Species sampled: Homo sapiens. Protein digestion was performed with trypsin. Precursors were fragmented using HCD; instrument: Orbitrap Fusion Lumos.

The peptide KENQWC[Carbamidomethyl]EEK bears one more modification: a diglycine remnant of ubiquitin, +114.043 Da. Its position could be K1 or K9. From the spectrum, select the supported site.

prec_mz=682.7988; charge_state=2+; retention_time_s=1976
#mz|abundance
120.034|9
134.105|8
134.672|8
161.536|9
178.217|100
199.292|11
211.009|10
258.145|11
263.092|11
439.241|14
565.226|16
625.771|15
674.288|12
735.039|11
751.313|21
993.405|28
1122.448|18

y4 at 565.226, y5 at 751.313 and y8 at 1122.448 can be matched with the modification on K1, but not with it on K9. With the modification at K1, the peptide reads K[GG]ENQWC[Carbamidomethyl]EEK.

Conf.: 99%
Annotated peaks: 993.405 (y7); 751.313 (y5); 1122.448 (y8); 565.226 (y4); 674.288 (p-NH3^2); 258.145 (y2-H2O)